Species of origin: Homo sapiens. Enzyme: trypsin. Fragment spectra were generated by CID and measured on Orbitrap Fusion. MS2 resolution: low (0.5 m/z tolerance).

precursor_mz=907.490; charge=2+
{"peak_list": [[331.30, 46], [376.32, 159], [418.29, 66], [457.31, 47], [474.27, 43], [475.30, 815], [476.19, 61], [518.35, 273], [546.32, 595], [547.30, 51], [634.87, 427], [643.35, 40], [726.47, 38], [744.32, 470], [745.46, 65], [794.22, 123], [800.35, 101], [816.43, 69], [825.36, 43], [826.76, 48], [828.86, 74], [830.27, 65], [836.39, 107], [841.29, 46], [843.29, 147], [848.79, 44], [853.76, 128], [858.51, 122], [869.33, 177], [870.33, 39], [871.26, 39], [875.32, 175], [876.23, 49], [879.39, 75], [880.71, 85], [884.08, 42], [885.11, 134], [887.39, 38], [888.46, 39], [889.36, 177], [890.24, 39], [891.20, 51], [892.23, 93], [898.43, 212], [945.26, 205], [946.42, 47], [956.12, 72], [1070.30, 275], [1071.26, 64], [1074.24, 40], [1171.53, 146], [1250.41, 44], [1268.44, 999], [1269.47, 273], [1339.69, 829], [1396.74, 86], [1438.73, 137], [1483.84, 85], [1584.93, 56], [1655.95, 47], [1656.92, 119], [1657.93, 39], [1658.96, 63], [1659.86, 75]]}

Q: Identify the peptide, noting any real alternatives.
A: (tmt)-TSGAPPESNPGDVK(tmt) [0.99]

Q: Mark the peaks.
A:
b1	331.30
y1	376.32
b2	418.29
y2 or b3	475.30
a4	518.35
b4	546.32
b4+i	547.30
y10^2	634.87
b5	643.35
y5-H2O	726.47
y5	744.32
y5+i	745.46
y6	858.51
b7	869.33
b7+i	870.33
parent-H2O^2	898.43
y7	945.26
y7+i	946.42
b9	1070.30
b9+i	1071.26
y9	1171.53
y10	1268.44
y10+i	1269.47
y11	1339.69
y12	1396.74
b13	1438.73
y13	1483.84